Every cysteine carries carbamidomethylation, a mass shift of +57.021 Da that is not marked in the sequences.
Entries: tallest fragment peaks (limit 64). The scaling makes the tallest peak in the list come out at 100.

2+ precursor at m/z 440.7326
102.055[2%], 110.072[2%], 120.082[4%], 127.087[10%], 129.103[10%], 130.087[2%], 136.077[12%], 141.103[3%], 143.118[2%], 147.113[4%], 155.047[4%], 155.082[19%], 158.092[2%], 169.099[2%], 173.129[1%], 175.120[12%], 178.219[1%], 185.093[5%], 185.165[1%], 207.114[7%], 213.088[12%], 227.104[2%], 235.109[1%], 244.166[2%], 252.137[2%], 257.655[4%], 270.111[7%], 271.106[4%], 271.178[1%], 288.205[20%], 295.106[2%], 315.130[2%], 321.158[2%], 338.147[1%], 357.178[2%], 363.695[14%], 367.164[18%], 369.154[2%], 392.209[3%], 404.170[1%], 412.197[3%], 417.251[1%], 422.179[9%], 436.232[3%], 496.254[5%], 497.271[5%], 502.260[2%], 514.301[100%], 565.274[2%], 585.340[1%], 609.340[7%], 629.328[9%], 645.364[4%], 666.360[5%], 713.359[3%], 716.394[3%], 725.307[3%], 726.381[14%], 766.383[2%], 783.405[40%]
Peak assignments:
175.120: y1
288.205: y2
417.251: y3
514.301: y4
257.655: y4++
629.328: y5
726.381: y6
363.695: y6++
783.405: y7
392.209: y7++
155.082: b2
252.137: b3
367.164: b4
158.092: y1-NH3
271.178: y2-NH3
497.271: y4-NH3
766.383: y7-NH3
127.087: a2
185.093: internal-PD-CO
213.088: internal-PD
227.104: internal-PE
270.111: internal-GPD
102.055: imm(E)
Candidates: {"PGPDPELR": "99%"}
PTMs: none; Mass error: +6.4 ppm; Intensity explained: 71%; Cleavages seen: 7 of 7; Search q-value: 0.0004; Neutral mass: 879.451 Da

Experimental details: Recorded for this sample: run type: standard; material: synthetic tryptic peptide pool. Precursors were fragmented using HCD; instrument: Orbitrap Fusion ETD. Material: synthetic peptides.